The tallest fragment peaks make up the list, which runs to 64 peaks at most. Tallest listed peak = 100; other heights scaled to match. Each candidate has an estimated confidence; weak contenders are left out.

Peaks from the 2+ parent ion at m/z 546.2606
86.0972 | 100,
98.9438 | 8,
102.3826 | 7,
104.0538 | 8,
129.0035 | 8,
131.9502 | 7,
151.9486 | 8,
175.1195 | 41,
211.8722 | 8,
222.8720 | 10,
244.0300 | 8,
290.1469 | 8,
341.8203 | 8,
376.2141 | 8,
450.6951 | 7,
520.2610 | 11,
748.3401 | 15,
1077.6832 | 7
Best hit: ETINNMVDR (firm)
PTMs: none
Monoisotopic mass: 1090.5077 Da
Error: -1.0 ppm
Observed mass: 1090.507 Da
Stretches of unproven order: E1-I3, M6-V7
Marked peaks:
86.0972 | 100 "imm. L/I",
98.9438 | 8 "?",
102.3826 | 7 "?",
104.0538 | 8 "imm. M",
129.0035 | 8 "?",
131.9502 | 7 "?",
151.9486 | 8 "?",
175.1195 | 41 "y1",
211.8722 | 8 "?",
222.8720 | 10 "?",
244.0300 | 8 "?",
290.1469 | 8 "y2",
341.8203 | 8 "?",
376.2141 | 8 "?",
450.6951 | 7 "?",
520.2610 | 11 "y4",
748.3401 | 15 "y6",
1077.6832 | 7 "?"

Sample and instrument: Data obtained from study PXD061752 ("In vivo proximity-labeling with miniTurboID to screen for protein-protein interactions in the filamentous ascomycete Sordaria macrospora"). Sample origin: Sordaria macrospora. Sample details: material: mycelium, biotin affinity-enriched proteins; medium: Biomalt maize medium. Digestion protease: trypsin. Measured on Q Exactive HF. Fragments with a clear isotope pattern were recalculated as singly charged ions.